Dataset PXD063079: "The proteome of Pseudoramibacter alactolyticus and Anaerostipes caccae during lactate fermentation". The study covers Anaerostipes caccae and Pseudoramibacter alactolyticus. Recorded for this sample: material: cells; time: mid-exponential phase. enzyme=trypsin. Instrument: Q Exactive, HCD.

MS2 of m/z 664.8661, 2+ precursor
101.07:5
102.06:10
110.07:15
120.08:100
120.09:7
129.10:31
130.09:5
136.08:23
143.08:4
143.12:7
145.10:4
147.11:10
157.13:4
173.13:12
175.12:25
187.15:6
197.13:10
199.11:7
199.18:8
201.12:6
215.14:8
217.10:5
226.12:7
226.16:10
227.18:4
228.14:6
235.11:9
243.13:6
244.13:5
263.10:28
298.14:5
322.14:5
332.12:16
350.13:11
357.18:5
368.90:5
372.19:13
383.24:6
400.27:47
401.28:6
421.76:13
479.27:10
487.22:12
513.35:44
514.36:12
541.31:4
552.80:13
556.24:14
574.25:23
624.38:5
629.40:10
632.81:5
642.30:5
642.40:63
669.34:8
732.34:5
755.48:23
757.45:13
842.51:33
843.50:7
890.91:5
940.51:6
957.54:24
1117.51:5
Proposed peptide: [-17.0265]-QIFDSIELPKR
Certainty: 99%
Lower-ranked matches: none
Molecular formula: C61H97N15O18
Calculated mass: 1327.7136 Da
Precursor mass error: +3.0 ppm
Protein: dUTP diphosphatase (dut, B0MH86)
Protein positions: 33-43
Organism: Anaerostipes caccae
Order not fixed by the main ion series: Q1-I2, P9-K10
Peak labels: 120.08 [immonium F]; 642.40 [y5]; 400.27 [y3]; 513.35 [y4]; 842.51 [y7]; 263.10 [internal-FD]; 175.12 [y1]; 957.54 [y8]; 574.25 [b5]; 755.48 [y6]; 332.12 [internal-FDS-H2O]; 556.24 [b5-H2O]; 421.76 [y7++]; 372.19 [b3]; 552.80 [y9++]; 173.13 [internal-SI-CO]; 487.22 [b4]; 350.13 [internal-FDS]; 197.13 [a2]; 102.06 [immonium E]; 479.27 [y8++]; 226.16 [internal-PK]; 235.11 [internal-FD-CO]; 215.14 [internal-IE-CO]; 669.34 [b6-H2O]; 201.12 [internal-SI]; 940.51 [y8-NH3]; 243.13 [internal-IE]; 383.24 [y3-NH3]; 624.38 [y5-H2O]; 101.07 [immonium Q]